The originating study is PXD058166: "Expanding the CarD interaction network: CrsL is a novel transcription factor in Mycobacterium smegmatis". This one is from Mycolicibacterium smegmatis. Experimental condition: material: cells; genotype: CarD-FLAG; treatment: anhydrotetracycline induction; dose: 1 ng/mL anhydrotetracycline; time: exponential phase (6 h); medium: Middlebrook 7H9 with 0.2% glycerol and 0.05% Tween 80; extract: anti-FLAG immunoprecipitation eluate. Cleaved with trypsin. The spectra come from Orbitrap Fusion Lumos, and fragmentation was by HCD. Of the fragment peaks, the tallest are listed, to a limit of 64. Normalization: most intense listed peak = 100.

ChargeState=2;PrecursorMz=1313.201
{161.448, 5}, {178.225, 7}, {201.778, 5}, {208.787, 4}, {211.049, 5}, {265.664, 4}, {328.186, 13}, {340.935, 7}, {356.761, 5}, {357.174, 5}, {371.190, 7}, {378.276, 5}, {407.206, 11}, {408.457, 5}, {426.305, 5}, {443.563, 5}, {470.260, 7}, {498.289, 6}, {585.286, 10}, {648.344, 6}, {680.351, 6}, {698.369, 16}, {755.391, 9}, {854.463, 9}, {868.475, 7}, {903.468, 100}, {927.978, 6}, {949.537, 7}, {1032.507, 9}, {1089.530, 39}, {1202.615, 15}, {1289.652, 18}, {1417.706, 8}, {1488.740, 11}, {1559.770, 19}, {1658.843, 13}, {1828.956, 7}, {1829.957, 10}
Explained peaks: 407.206 -> y3; 648.344 -> y5; 903.468 -> y8; 1032.507 -> y9; 1089.530 -> y10; 1202.615 -> y11; 1289.652 -> y12; 1417.706 -> y13; 1488.740 -> y14; 1559.770 -> y15; 1658.843 -> y16; 1828.956 -> y18; 328.186 -> b3; 498.289 -> b5; 698.369 -> b7; 854.463 -> b9; 680.351 -> b7-H2O; 949.537 -> b10-H2O; 357.174 -> internal GEAV; 371.190 -> internal IGEA; 1829.957 -> y18 iso1
ID: LVDIGEAVGIVAAQSIGEPGTQLTMR
Probability: 99%
Mods: none
Calculated monoisotopic mass: 2624.3844 Da
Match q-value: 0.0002
Protein match: DNA-directed RNA polymerase subunit beta' (rpoC, A0QS66)
Protein's organism: Mycolicibacterium smegmatis
Order taken from the database: L1-D3, I4-G5, E6-A7, P19-T21, Q22-L23, T24-R26